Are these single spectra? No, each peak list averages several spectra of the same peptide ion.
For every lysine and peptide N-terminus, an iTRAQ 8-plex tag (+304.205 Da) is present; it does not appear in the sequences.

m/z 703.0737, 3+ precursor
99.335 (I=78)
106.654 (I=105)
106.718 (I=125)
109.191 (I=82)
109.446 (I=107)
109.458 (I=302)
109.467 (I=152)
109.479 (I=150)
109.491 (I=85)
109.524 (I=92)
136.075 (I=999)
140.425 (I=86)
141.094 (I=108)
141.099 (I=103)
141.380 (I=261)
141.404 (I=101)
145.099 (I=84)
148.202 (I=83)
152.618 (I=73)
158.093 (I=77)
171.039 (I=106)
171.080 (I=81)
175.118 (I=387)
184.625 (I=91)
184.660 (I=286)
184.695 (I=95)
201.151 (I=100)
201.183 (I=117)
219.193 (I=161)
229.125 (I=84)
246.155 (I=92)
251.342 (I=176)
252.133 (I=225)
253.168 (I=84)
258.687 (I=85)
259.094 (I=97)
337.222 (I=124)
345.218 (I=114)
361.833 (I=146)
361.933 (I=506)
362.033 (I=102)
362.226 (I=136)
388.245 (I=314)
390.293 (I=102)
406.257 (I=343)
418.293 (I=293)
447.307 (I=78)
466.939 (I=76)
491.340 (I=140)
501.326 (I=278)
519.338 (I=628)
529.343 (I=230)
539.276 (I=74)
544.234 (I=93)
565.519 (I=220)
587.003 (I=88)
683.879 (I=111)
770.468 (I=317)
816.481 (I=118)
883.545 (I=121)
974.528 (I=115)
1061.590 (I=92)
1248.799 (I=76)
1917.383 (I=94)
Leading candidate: TLPPGLYSGTSSLALVAR
Posterior probability: 0.99
PTMs: only the fixed ones | Share of listed intensity explained: 40% | Cleavages seen: 10 of 17
Ions assigned: immonium Y 136.075, b2 519.338, y1 175.118, b1 406.257, b5 770.468, b2-H2O 501.326, y5 529.343, internal PPG 252.133, a2 491.340, b6 883.545, y8 816.481, y3 345.218, y11 1061.590, y2 246.155, y2-NH3 229.125, y1-NH3 158.093

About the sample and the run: Species of origin: Arabidopsis thaliana. Peptide fragmentation: HCD.